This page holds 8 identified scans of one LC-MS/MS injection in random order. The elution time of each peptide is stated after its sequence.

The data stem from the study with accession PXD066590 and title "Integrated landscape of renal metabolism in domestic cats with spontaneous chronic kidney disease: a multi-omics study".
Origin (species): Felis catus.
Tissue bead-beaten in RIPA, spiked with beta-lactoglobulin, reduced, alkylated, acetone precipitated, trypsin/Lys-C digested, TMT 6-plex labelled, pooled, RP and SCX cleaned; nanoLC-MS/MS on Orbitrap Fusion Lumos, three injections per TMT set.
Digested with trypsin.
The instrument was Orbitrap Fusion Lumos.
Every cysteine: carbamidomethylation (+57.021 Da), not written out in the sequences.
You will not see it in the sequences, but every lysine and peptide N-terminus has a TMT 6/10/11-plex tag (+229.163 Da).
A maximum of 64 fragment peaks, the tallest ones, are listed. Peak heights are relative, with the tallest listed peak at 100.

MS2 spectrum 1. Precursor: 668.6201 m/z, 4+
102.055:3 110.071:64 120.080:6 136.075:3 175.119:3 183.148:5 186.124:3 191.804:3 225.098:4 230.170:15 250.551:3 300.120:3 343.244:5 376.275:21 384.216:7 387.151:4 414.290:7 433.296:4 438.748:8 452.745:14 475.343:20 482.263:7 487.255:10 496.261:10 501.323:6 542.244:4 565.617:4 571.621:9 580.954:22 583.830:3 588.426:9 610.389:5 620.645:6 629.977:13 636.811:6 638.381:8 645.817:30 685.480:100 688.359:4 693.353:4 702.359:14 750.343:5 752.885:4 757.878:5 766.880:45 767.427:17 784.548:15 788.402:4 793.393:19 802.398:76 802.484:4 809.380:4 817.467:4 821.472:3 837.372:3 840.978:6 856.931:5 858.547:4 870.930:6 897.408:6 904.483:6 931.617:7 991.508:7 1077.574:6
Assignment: AISHEHSPSDLEAHFVPLVK
Confidence: very high, 99%
Also possible: none
Explained peaks:
102.055 3 imm. E
110.071 64 imm. H
120.080 6 imm. F
136.075 3 ?
175.119 3 ?
183.148 5 ?
186.124 3 ?
191.804 3 ?
225.098 4 internal SH
230.170 15 tag ion
250.551 3 ?
300.120 3 internal PSD
343.244 5 y4 2+
376.275 21 y1
384.216 7 b5 2+
387.151 4 internal SPSD
414.290 7 b2
433.296 4 ?
438.748 8 ?
452.745 14 b6 2+
475.343 20 y2
482.263 7 ?
487.255 10 b7-H2O 2+
496.261 10 b7 2+
501.323 6 b3
542.244 4 internal PSDLE
565.617 4 ?
571.621 9 ?
580.954 22 b14 3+
583.830 3 ?
588.426 9 y3
610.389 5 a4
620.645 6 ?
629.977 13 b15 3+
636.811 6 b10-H2O 2+
638.381 8 b4
645.817 30 b10 2+
685.480 100 y4
688.359 4 ?
693.353 4 b11-H2O 2+
702.359 14 b11 2+
750.343 5 ?
752.885 4 ?
757.878 5 b12-H2O 2+
766.880 45 b12 2+
767.427 17 b5
784.548 15 y5
788.402 4 ?
793.393 19 b13-H2O 2+
802.398 76 b13 2+
802.484 4 ?
809.380 4 ?
817.467 4 ?
821.472 3 ?
837.372 3 ?
840.978 6 y13 2+
856.931 5 ?
858.547 4 ?
870.930 6 b14 2+
897.408 6 ?
904.483 6 b6
931.617 7 y6
991.508 7 b7
1077.574 6 ?
RT: 84.1 min

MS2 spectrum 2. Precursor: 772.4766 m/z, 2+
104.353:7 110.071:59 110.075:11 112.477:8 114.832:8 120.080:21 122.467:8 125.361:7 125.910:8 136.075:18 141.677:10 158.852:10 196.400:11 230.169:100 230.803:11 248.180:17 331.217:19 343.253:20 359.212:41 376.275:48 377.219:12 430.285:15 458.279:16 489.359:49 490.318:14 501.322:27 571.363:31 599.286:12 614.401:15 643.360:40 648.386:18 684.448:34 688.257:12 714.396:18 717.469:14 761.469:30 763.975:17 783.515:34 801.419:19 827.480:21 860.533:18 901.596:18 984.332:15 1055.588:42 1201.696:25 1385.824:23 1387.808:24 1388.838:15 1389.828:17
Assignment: LGQDALLDLK
Confidence: very high, 99%
Also possible: none
Explained peaks:
104.353 7 ?
110.071 59 ?
110.075 11 ?
112.477 8 ?
114.832 8 ?
120.080 21 ?
122.467 8 ?
125.361 7 ?
125.910 8 ?
136.075 18 ?
141.677 10 ?
158.852 10 ?
196.400 11 ?
230.169 100 tag ion
230.803 11 ?
248.180 17 ?
331.217 19 ?
343.253 20 b1
359.212 41 ?
376.275 48 y1
377.219 12 ?
430.285 15 ?
458.279 16 ?
489.359 49 y2
490.318 14 ?
501.322 27 ?
571.363 31 ?
599.286 12 ?
614.401 15 ?
643.360 40 b4
648.386 18 ?
684.448 34 ?
688.257 12 ?
714.396 18 b5
717.469 14 y4
761.469 30 ?
763.975 17 ?
783.515 34 ?
801.419 19 ?
827.480 21 b6
860.533 18 ?
901.596 18 y6
984.332 15 ?
1055.588 42 b8
1201.696 25 y9
1385.824 23 ?
1387.808 24 ?
1388.838 15 ?
1389.828 17 ?
RT: 130.9 min

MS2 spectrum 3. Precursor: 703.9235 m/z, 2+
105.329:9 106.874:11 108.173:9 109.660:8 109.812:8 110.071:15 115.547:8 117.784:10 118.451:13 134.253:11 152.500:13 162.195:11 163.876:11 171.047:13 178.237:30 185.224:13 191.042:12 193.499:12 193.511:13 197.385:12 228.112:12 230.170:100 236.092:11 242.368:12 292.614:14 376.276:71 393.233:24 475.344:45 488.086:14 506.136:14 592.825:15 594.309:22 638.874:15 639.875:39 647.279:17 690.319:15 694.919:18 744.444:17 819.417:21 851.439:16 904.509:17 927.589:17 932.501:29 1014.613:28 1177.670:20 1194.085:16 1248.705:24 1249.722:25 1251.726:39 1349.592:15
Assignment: YSGGPQIVK
Confidence: very high, 99%
Also possible: none
Explained peaks:
105.329 9 ?
106.874 11 ?
108.173 9 ?
109.660 8 ?
109.812 8 ?
110.071 15 ?
115.547 8 ?
117.784 10 ?
118.451 13 ?
134.253 11 ?
152.500 13 ?
162.195 11 ?
163.876 11 ?
171.047 13 ?
178.237 30 ?
185.224 13 ?
191.042 12 ?
193.499 12 ?
193.511 13 ?
197.385 12 ?
228.112 12 ?
230.170 100 tag ion
236.092 11 ?
242.368 12 ?
292.614 14 ?
376.276 71 y1
393.233 24 b1
475.344 45 y2
488.086 14 ?
506.136 14 ?
592.825 15 ?
594.309 22 b4
638.874 15 ?
639.875 39 ?
647.279 17 ?
690.319 15 ?
694.919 18 parent-H2O 2+
744.444 17 ?
819.417 21 b6
851.439 16 ?
904.509 17 a7
927.589 17 y7
932.501 29 b7
1014.613 28 y8
1177.670 20 ?
1194.085 16 ?
1248.705 24 ?
1249.722 25 ?
1251.726 39 ?
1349.592 15 ?
RT: 47.5 min

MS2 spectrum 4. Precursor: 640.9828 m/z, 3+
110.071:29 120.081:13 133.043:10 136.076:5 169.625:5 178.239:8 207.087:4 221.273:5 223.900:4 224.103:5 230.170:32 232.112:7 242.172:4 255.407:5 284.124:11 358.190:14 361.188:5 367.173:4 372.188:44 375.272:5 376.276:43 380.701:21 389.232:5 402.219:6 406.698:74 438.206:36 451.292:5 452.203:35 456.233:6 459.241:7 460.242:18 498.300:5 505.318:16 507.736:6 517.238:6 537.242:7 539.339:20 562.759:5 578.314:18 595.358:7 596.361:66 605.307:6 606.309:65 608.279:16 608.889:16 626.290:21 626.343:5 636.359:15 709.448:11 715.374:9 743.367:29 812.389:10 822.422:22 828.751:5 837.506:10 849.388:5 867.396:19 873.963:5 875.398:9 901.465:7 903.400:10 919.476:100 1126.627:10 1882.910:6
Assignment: GDGFHCVPGEMEK
Confidence: very high, 99%
Also possible: none
Explained peaks:
110.071 29 imm. H
120.081 13 imm. F
133.043 10 imm. C(cam)
136.076 5 ?
169.625 5 ?
178.239 8 ?
207.087 4 ?
221.273 5 ?
223.900 4 ?
224.103 5 ?
230.170 32 tag ion
232.112 7 ?
242.172 4 ?
255.407 5 ?
284.124 11 internal PGE
358.190 14 ?
361.188 5 ?
367.173 4 ?
372.188 44 b5 2+
375.272 5 ?
376.276 43 y1
380.701 21 ?
389.232 5 ?
402.219 6 b2
406.698 74 ?
438.206 36 ?
451.292 5 ?
452.203 35 b6 2+
456.233 6 ?
459.241 7 b3
460.242 18 y6 2+
498.300 5 ?
505.318 16 y2
507.736 6 ?
517.238 6 ?
537.242 7 ?
539.339 20 ?
562.759 5 ?
578.314 18 a4
595.358 7 ?
596.361 66 ?
605.307 6 ?
606.309 65 b4
608.279 16 ?
608.889 16 ?
626.290 21 ?
626.343 5 ?
636.359 15 y3
709.448 11 ?
715.374 9 a5
743.367 29 b5
812.389 10 ?
822.422 22 y5
828.751 5 ?
837.506 10 ?
849.388 5 ?
867.396 19 ?
873.963 5 ?
875.398 9 a6
901.465 7 y6-H2O
903.400 10 b6
919.476 100 y6
1126.627 10 ?
1882.910 6 ?
RT: 44.0 min

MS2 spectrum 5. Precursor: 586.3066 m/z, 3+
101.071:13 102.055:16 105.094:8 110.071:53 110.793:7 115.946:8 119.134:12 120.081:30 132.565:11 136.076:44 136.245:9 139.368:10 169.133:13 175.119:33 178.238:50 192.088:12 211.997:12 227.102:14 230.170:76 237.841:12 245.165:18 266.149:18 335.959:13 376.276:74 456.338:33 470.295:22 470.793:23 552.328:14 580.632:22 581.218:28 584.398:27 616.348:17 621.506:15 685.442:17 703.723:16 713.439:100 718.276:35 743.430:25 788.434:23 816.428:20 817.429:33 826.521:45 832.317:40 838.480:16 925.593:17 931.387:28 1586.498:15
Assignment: LLQEIVNHCMDR
Confidence: very high, 99%
Also possible: none
Explained peaks:
101.071 13 imm. Q
102.055 16 imm. E
105.094 8 ?
110.071 53 imm. H
110.793 7 ?
115.946 8 ?
119.134 12 ?
120.081 30 ?
132.565 11 ?
136.076 44 ?
136.245 9 ?
139.368 10 ?
169.133 13 ?
175.119 33 y1
178.238 50 ?
192.088 12 ?
211.997 12 ?
227.102 14 ?
230.170 76 tag ion
237.841 12 ?
245.165 18 ?
266.149 18 ?
335.959 13 ?
376.276 74 ?
456.338 33 b2
470.295 22 ?
470.793 23 ?
552.328 14 ?
580.632 22 parent-NH3 3+
581.218 28 y4
584.398 27 b3
616.348 17 ?
621.506 15 ?
685.442 17 a4
703.723 16 ?
713.439 100 b4
718.276 35 y5
743.430 25 ?
788.434 23 ?
816.428 20 ?
817.429 33 ?
826.521 45 b5
832.317 40 y6
838.480 16 ?
925.593 17 b6
931.387 28 y7
1586.498 15 ?
RT: 112.8 min

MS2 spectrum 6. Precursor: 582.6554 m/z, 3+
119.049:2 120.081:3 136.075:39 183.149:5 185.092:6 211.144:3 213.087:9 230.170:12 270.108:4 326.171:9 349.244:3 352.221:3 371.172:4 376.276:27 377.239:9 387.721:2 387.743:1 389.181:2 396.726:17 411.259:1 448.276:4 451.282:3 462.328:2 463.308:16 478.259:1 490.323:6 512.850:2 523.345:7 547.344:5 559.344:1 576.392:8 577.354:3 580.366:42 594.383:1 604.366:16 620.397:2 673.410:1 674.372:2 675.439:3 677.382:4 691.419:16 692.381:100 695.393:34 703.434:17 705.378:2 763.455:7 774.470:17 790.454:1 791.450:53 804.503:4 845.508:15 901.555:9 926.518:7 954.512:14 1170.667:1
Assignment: FLSDVYPDGFK
Confidence: very high, 99%
Also possible: none
Explained peaks:
119.049 2 ?
120.081 3 imm. F
136.075 39 imm. Y
183.149 5 ?
185.092 6 internal PD-CO
211.144 3 ?
213.087 9 internal PD
230.170 12 tag ion
270.108 4 internal PDG
326.171 9 ?
349.244 3 a1
352.221 3 ?
371.172 4 ?
376.276 27 y1
377.239 9 b1
387.721 2 y5-H2O 2+
387.743 1 ?
389.181 2 ?
396.726 17 y5 2+
411.259 1 ?
448.276 4 ?
451.282 3 ?
462.328 2 a2
463.308 16 ?
478.259 1 y6 2+
490.323 6 b2
512.850 2 ?
523.345 7 y2
547.344 5 ?
559.344 1 b3-H2O
576.392 8 ?
577.354 3 b3
580.366 42 y3
594.383 1 ?
604.366 16 ?
620.397 2 ?
673.410 1 ?
674.372 2 b4-H2O
675.439 3 ?
677.382 4 y4-H2O
691.419 16 ?
692.381 100 b4
695.393 34 y4
703.434 17 ?
705.378 2 ?
763.455 7 a5
774.470 17 ?
790.454 1 ?
791.450 53 b5
804.503 4 ?
845.508 15 ?
901.555 9 ?
926.518 7 a6
954.512 14 b6
1170.667 1 ?
RT: 140.2 min

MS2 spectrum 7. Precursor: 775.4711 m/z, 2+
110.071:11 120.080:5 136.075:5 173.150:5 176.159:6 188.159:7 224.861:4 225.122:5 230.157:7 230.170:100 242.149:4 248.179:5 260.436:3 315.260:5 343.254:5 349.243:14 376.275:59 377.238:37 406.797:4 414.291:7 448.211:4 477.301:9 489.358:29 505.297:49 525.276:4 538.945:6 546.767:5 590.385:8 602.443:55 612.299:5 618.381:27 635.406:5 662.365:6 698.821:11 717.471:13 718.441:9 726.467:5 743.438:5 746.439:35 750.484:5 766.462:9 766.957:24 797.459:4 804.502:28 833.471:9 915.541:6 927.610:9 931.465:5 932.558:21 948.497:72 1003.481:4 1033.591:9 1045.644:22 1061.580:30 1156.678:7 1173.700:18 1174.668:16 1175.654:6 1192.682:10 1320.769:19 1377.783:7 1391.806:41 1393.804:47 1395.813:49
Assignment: FQLQSDLLK
Confidence: very high, 99%
Also possible: none
Explained peaks:
110.071 11 ?
120.080 5 imm. F
136.075 5 ?
173.150 5 ?
176.159 6 ?
188.159 7 ?
224.861 4 ?
225.122 5 ?
230.157 7 ?
230.170 100 tag ion
242.149 4 internal QL
248.179 5 ?
260.436 3 ?
315.260 5 ?
343.254 5 ?
349.243 14 a1
376.275 59 y1
377.238 37 b1
406.797 4 ?
414.291 7 ?
448.211 4 ?
477.301 9 a2
489.358 29 y2
505.297 49 b2
525.276 4 ?
538.945 6 ?
546.767 5 ?
590.385 8 a3
602.443 55 y3
612.299 5 ?
618.381 27 b3
635.406 5 ?
662.365 6 ?
698.821 11 ?
717.471 13 y4
718.441 9 a4
726.467 5 ?
743.438 5 ?
746.439 35 b4
750.484 5 ?
766.462 9 parent-H2O 2+
766.957 24 parent-NH3 2+
797.459 4 ?
804.502 28 y5
833.471 9 b5
915.541 6 y6-NH3
927.610 9 ?
931.465 5 b6-NH3
932.558 21 y6
948.497 72 b6
1003.481 4 ?
1033.591 9 a7
1045.644 22 y7
1061.580 30 b7
1156.678 7 ?
1173.700 18 y8
1174.668 16 b8
1175.654 6 ?
1192.682 10 ?
1320.769 19 ?
1377.783 7 ?
1391.806 41 ?
1393.804 47 ?
1395.813 49 ?
RT: 125.9 min

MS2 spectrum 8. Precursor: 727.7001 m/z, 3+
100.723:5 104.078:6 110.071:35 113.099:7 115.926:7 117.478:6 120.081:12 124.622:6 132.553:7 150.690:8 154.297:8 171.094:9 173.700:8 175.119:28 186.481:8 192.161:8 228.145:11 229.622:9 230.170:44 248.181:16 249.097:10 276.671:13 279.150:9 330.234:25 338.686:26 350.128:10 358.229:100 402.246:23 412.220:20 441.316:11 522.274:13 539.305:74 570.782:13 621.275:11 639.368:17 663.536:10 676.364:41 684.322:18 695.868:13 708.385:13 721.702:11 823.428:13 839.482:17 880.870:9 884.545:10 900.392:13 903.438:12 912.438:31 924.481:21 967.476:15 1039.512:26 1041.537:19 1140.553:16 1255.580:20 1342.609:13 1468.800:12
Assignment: QPPSSLSDTDTFHHQVR
Confidence: very high, 99%
Also possible: none
Explained peaks:
100.723 5 ?
104.078 6 ?
110.071 35 imm. H
113.099 7 ?
115.926 7 ?
117.478 6 ?
120.081 12 imm. F
124.622 6 ?
132.553 7 ?
150.690 8 ?
154.297 8 ?
171.094 9 ?
173.700 8 ?
175.119 28 y1
186.481 8 ?
192.161 8 ?
228.145 11 ?
229.622 9 ?
230.170 44 tag ion
248.181 16 ?
249.097 10 ?
276.671 13 ?
279.150 9 ?
330.234 25 a1
338.686 26 y5 2+
350.128 10 ?
358.229 100 b1
402.246 23 y3
412.220 20 y6 2+
441.316 11 ?
522.274 13 y4-NH3
539.305 74 y4
570.782 13 y9 2+
621.275 11 ?
639.368 17 b4
663.536 10 ?
676.364 41 y5
684.322 18 ?
695.868 13 ?
708.385 13 b5-H2O
721.702 11 parent-H2O 3+
823.428 13 y6
839.482 17 b6
880.870 9 ?
884.545 10 ?
900.392 13 ?
903.438 12 y16-H2O 2+
912.438 31 y16 2+
924.481 21 y7
967.476 15 ?
1039.512 26 y8
1041.537 19 b8
1140.553 16 y9
1255.580 20 y10
1342.609 13 y11
1468.800 12 ?
RT: 25.3 min